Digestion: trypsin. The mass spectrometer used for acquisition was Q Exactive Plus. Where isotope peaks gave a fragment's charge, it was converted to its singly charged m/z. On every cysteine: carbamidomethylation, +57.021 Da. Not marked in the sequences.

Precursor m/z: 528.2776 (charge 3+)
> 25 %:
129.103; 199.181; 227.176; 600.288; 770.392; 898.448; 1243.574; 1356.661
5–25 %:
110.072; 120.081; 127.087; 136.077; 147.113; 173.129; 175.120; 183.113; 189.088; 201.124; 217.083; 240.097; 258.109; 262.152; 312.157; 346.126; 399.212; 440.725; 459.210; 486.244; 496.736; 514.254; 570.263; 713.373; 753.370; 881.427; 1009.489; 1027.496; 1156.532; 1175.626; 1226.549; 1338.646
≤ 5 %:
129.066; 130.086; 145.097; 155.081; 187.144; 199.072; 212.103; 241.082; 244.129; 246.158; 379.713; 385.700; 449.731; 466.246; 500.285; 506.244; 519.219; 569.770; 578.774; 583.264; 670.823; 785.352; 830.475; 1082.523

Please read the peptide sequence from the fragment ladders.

With a charge of 3+, the precursor at m/z 528.2776 amounts to 1581.811 Da as a neutral molecule.

The y ions, taken from the C-terminus, build up from water plus a proton (19.018):
y1 175.120: +156.102 = R
y2 262.152: +87.032 = S
y3 399.212: +137.060 = H
y4 486.244: +87.032 = S
y5 600.288: +114.044 = N
y6 713.373: +113.085 = L/I
y7 770.392: +57.019 = G
y8 898.448: +128.056 = Q
y9 1027.496: +129.048 = E
y10 1156.532: +129.036 = E
y11 1243.574: +87.042 = S
y12 1356.661: +113.087 = L/I
Last y ion to whole peptide (MH+): 226.16 = a mass that would fit L/I + L/I

These steps get as far as [226.16]LSEEQGLNSHSR, leaving the gaps open. L is written for L/I.

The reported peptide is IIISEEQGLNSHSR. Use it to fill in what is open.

II weighs 226.168, for the gap of 226.16.
Its calculated mass is 1581.811 Da, and the precursor gives 1581.811.

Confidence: almost certain
Annotated peaks: 110.072 is H immonium | 173.129 is internal-IS-CO | 175.120 is y1 | 183.113 is internal-IS-H2O | 189.088 is internal-SE-CO | 199.072 is internal-SE-H2O | 199.181 is a2 | 201.124 is internal-IS | 217.083 is internal-SE | 227.176 is b2 | 240.097 is internal-EQ-H2O | 258.109 is internal-EQ | 262.152 is y2 | 346.126 is internal-SEE | 385.700 is y7 2+ | 399.212 is y3 | 440.725 is y8-H2O 2+ | 449.731 is y8 2+ | 459.210 is internal-ISEE | 486.244 is y4 | 514.254 is y9 2+ | 569.770 is y10-H2O 2+ | 570.263 is y10-NH3 2+ | 578.774 is y10 2+ | 583.264 is y5-NH3 | 600.288 is y5 | 713.373 is y6 | 753.370 is y7-NH3 | 770.392 is y7 | 881.427 is y8-NH3 | 898.448 is y8 | 1009.489 is y9-H2O | 1027.496 is y9 | 1156.532 is y10 | 1226.549 is y11-NH3 | 1243.574 is y11 | 1338.646 is y12-H2O | 1356.661 is y12